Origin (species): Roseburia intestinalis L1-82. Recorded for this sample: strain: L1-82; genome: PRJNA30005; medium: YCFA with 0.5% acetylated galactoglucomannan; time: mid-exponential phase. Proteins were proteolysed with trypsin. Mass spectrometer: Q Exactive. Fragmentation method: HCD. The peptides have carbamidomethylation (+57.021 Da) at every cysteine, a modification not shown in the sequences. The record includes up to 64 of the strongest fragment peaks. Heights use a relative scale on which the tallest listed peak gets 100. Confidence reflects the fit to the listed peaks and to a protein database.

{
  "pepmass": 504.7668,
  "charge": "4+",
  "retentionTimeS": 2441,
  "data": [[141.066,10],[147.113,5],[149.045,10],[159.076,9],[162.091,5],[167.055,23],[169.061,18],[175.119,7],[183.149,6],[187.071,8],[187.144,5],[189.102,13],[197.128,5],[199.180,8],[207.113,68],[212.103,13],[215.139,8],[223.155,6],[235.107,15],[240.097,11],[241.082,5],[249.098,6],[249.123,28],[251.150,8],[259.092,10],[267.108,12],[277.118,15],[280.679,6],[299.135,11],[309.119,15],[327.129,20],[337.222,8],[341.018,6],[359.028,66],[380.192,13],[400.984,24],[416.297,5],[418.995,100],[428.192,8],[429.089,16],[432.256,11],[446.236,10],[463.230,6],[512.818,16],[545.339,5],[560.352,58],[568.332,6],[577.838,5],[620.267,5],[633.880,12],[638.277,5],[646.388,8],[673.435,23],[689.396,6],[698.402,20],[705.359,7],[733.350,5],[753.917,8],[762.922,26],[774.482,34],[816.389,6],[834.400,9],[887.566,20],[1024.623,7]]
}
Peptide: EGASFEELEHLTLGSLRK
Confidence in the match: 0.99
Runners-up: -
Modifications: none | Molecular formula: C88H142N24O30 | Theoretical neutral mass: 2015.0324 Da | Cleavages seen: 11 of 17 | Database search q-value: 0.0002 | Protein match: Probable nitronate monooxygenase (RIL182_00326, C7G5L2) | Organism: Roseburia intestinalis | Stretches of unproven order: E1-G2, A3-F5, L8-E9, G14-S15, L16-R17
What each peak is:
147.113	y1
159.076	a2
169.061	b2-H2O
187.071	b2
240.097	b3-H2O
280.679	y5^2
327.129	b4-H2O
337.222	y6^2
380.192	internal-LEH
416.297	y3
512.818	y9^2
560.352	y5
568.332	y10-H2O^2
633.880	y11^2
673.435	y6
689.396	y12-H2O^2
698.402	y12^2
753.917	y13-H2O^2
762.922	y13^2
774.482	y7
887.566	y8
1024.623	y9